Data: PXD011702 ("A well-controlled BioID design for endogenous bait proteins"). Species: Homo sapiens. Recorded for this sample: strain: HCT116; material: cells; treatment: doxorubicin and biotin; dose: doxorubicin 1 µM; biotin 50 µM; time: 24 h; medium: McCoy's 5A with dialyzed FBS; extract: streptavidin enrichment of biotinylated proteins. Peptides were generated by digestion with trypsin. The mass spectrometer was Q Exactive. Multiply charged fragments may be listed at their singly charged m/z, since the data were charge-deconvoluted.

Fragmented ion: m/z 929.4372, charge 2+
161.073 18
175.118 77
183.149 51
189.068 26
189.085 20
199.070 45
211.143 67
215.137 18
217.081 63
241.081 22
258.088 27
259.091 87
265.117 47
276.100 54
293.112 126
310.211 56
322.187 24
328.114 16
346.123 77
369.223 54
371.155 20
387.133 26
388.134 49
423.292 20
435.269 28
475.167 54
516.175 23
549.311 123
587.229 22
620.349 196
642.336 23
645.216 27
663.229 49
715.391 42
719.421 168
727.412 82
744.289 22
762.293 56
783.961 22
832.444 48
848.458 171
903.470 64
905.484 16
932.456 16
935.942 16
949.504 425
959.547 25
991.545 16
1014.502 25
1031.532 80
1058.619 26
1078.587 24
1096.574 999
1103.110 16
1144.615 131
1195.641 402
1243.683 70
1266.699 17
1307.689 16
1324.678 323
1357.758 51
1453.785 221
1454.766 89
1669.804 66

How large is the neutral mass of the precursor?
By the relation M = (m/z − 1.00728) × 2, M is 1856.860 Da.

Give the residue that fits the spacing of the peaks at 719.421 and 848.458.
It works out to 129.037, which fits glutamate (E) (residue mass 129.043).

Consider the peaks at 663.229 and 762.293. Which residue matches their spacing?
Observed 99.064, residue mass 99.068, matched to valine (V).

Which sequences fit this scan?
* GMSEEEVFTEVANLFR | 99%

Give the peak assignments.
[(161.07, "a2"), (175.12, "y1"), (189.07, "b2"), (189.09, "SE-CO internal"), (199.07, "SE-H2O internal"), (217.08, "SE internal"), (241.08, "EE-H2O internal"), (258.09, "b3-H2O"), (259.09, "EE internal"), (276.10, "b3"), (322.19, "y2"), (328.11, "SEE-H2O internal"), (346.12, "SEE internal"), (387.13, "b4-H2O"), (388.13, "EEE internal"), (435.27, "y3"), (475.17, "SEEE internal"), (516.18, "b5-H2O"), (549.31, "y4"), (620.35, "y5"), (645.22, "b6-H2O"), (663.23, "b6"), (719.42, "y6"), (744.29, "b7-H2O"), (762.29, "b7"), (848.46, "y7"), (949.50, "y8"), (1096.57, "y9"), (1195.64, "y10"), (1324.68, "y11"), (1669.80, "y14")]

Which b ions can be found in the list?
b2, b3, b6 and b7.

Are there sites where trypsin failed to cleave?
No site was missed.

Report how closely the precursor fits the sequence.
By calculation the m/z is 929.4380, which means an error of -0.9 ppm.

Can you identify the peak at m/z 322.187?
m/z 322.187 is due to y2, that is, the last 2 residues (FR), charge 1+.